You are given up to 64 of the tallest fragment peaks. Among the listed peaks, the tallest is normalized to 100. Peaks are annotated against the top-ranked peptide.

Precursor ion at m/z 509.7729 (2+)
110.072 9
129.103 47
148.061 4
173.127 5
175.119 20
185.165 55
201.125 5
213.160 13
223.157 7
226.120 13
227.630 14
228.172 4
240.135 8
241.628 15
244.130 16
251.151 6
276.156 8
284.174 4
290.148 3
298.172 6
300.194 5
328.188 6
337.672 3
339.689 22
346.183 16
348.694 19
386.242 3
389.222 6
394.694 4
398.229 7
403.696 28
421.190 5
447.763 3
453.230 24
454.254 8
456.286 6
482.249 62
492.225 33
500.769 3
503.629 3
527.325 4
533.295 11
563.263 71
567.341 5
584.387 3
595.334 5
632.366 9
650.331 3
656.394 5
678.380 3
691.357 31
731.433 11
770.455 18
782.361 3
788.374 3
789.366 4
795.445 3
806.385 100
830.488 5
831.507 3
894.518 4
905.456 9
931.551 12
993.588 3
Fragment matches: 175.119 (y1 +R), 290.148 (y2 +D), 421.190 (y3 +M), 492.225 (y4 +A), 563.263 (y5 +A), 691.357 (y6 +K), 346.183 (y6^2+), 806.385 (y7 +D), 403.696 (y7^2+), 905.456 (y8 +V), 453.230 (y8^2+), 213.160 (b2 +LV), 328.188 (b3 +D), 456.286 (b4 +K), 527.325 (b5 +A), 337.672 (y6-NH3^2+), 788.374 (y7-H2O), 789.366 (y7-NH3), 394.694 (y7-H2O^2+), 185.165 (a2), 300.194 (a3), 500.769 (prec-H2O^2+), 244.130 (DK internal)
Rank 1: LVDKAAMDR (secure, 99%)
Precursor error: +3.5 ppm | Backbone bonds with an ion: 8 of 8 | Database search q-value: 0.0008 | Observed mass: 1017.531 Da | Specificity: one end was not made by the enzyme | Order not fixed by the main ion series: none

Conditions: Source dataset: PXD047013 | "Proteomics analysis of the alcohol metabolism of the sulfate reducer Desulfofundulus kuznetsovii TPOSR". The sample was sourced from Desulfofundulus sp. TPOSR. Sample conditions: strain: TPOSR (DSM 110707); genome: GCF_011393055.1; material: cells; treatment: lactate (20 mM) as electron donor; time: mid-exponential phase. Protease: trypsin. The peptide ions were fragmented by HCD; the mass spectrometer was Orbitrap Exploris 480.